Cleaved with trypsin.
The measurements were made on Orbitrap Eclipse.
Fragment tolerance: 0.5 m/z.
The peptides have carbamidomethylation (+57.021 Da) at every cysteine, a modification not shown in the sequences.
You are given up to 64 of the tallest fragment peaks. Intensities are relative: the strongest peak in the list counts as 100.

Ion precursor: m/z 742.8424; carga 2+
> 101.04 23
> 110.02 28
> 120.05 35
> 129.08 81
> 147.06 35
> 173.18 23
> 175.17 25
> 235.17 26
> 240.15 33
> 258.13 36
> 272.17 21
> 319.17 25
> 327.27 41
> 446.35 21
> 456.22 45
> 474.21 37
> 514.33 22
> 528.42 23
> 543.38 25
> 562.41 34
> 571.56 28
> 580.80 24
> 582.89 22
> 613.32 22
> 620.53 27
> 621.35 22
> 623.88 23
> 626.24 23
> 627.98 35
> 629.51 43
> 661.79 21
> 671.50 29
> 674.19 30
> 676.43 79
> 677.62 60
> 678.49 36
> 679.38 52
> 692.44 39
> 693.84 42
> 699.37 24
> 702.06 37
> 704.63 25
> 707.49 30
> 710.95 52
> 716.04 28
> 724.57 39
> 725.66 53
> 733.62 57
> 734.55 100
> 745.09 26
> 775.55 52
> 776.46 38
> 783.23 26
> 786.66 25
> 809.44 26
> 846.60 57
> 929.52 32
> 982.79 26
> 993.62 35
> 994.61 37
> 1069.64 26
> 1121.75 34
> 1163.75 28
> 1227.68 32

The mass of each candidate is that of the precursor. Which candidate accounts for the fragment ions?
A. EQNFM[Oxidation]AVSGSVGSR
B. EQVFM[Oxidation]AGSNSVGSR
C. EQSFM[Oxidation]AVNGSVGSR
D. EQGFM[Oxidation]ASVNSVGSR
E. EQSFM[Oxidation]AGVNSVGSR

C, that is, EQSFM[Oxidation]AVNGSVGSR. Matching b and y ions: 6 for A, 5 for B, 11 for C, 5 for D and 8 for E.

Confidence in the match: firm, 99%
Explained peaks:
ion	m/z
y7	676.43
y9	846.60
precursor-H2O(2+)	733.62
y8	775.55
b3-H2O	327.27
b6-H2O	692.44
b4-H2O	474.21
b2	258.13
imm F	120.05
y10	993.62
y6	562.41
b2-H2O	240.15
y12	1227.68
b7	809.44
y1	175.17
y3	319.17